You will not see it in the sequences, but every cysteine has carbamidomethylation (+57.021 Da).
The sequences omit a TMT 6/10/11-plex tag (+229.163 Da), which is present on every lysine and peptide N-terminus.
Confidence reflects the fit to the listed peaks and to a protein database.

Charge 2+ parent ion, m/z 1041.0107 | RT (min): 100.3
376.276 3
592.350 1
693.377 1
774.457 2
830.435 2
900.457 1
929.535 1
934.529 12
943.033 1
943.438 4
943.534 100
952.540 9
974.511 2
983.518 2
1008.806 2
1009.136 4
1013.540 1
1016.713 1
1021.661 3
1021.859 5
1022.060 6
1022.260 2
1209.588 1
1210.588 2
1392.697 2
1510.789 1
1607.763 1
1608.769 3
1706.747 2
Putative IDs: {"SNYVHS[+79.9663]IVS[+79.9663]ITDK": "fairly confident, 85%"}
Molecular formula: C80[13C]8H145N19[15N]2O32P2; Precursor error: +0.9 ppm; Explained intensity: 7%; Backbone bonds with an ion: 5 of 12; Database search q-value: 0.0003; Observed mass: 2080.007 Da; Residues whose order the peaks leave open: S1-V4, S6-V8, S9-I10, T11-D12
Assignments: 376.276 y1, 830.435 b5, 774.457 y5-H3PO4, 592.350 y3, 693.377 b4, 1209.588 b8, 1607.763 b12-H3PO4

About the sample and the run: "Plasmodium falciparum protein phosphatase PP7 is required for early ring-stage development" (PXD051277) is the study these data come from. The sample was obtained from Plasmodium falciparum 3D7. Experimental condition: strain: 3D7 DiCre PP7-HA:loxP; material: schizonts (saponin-lysed parasite pellet); medium: RPMI 1640 with Albumax II in human erythrocytes; extract: SMOAC phosphopeptide enrichment, basic reversed-phase fractionation; tmt channels: vehicle (DMSO) vs rapamycin-induced PP7 disruption, 5 each; fraction: fraction 4. Protease used: trypsin. Setup: Orbitrap Eclipse, CID.